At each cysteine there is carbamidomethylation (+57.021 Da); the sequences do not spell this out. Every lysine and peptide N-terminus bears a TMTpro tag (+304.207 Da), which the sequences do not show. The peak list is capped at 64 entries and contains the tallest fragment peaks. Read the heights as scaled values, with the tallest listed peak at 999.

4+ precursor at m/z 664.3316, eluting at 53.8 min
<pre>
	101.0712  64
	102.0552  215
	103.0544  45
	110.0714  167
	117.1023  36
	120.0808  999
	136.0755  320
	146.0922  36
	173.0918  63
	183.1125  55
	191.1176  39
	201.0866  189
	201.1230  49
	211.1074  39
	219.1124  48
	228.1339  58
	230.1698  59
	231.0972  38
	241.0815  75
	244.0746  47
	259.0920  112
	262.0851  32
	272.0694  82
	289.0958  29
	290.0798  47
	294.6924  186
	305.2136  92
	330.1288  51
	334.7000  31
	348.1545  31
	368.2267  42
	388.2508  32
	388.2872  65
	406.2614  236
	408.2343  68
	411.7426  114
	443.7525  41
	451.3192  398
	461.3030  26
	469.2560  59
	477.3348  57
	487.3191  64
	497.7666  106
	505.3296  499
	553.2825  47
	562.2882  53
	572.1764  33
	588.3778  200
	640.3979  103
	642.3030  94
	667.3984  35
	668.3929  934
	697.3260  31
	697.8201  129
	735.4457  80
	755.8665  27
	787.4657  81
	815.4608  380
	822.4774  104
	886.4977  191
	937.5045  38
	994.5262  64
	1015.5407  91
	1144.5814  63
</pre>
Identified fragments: Q immonium at 101.0712; E immonium at 102.0552; H immonium at 110.0714; F immonium at 120.0808; Y immonium at 136.0755; int. AE-CO at 173.0918; int. FA-CO at 191.1176; int. AE at 201.0866; int. FA at 219.1124; int. VQ at 228.1339; int. EE-CO at 231.0972; int. EE-H2O at 241.0815; int. EE at 259.0920; int. CE-CO at 262.0851; int. CE-H2O at 272.0694; int. QC at 289.0958; int. CE at 290.0798; y2^2 at 294.6924; tag ion at 305.2136; int. AEE at 330.1288; int. FAE at 348.1545; y3^2 at 368.2267; b1 at 406.2614; y4^2 at 411.7426; y1 at 451.3192; y5^2 at 469.2560; a2 at 477.3348; b2-H2O at 487.3191; y6^2 at 497.7666; b2 at 505.3296; y7-H2O^2 at 553.2825; y7^2 at 562.2882; y2 at 588.3778; a3 at 640.3979; y8^2 at 642.3030; b3 at 668.3929; y9-H2O^2 at 697.3260; y9-NH3^2 at 697.8201; y3 at 735.4457; y10^2 at 755.8665; a4 at 787.4657; b4 at 815.4608; y4 at 822.4774; b5 at 886.4977; y5 at 937.5045; y6 at 994.5262; b6 at 1015.5407; b7 at 1144.5814
Leading candidate: TVYFAEEVQCEGN(+0.98)SFHK
Match confidence: very strong
Formula: C106[13C]14H178N24[15N]4O37S; Intensity explained: 91%; Cleavages seen: 15 of 16; Measured neutral mass: 2653.297 Da; Order not fixed by the main ion series: V8-Q9

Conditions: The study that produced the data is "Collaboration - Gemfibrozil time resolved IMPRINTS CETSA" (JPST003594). Species of origin: Homo sapiens. Time-resolved IMPRINTS-CETSA (thermal shift proteomics) study of PC3 prostate cancer cells treated with 1 mM gemfibrozil, to find proteins whose thermal stability changes over time after treatment. DMSO control and four treatment times (30 min, 2 h, 6 h, 12 h) in three biological replicates were TMT16-multiplexed per heating temperature and fractionated before LC-MS. Digestion protease: trypsin. MS instrument: Q Exactive | fragmentation: HCD.